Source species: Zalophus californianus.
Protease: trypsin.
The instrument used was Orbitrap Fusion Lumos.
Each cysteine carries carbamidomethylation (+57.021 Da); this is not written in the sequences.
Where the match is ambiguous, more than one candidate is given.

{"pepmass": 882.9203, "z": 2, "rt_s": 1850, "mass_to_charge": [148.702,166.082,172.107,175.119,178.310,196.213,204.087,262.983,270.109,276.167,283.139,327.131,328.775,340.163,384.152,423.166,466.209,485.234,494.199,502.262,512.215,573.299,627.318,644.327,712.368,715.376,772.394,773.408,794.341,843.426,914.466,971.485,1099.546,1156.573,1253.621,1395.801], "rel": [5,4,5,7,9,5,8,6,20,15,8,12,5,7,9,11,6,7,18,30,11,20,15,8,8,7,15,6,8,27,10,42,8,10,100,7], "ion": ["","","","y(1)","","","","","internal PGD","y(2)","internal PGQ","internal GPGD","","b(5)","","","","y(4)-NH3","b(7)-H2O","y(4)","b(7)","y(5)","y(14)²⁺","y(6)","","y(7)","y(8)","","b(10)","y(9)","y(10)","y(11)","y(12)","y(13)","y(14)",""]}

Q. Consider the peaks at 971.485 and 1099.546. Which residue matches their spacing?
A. A difference of 128.061 is observed; it matches glutamine (Q), residue mass 128.059.

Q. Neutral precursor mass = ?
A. Subtract 1.00728 from the m/z and multiply the result by 2: 1763.826 Da.

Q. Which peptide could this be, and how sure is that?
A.
* AGGGPGDPGQGAAGAAAPETR 99%

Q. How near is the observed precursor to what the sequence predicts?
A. Using the theoretical m/z of 882.9166, one obtains an error of +4.2 ppm.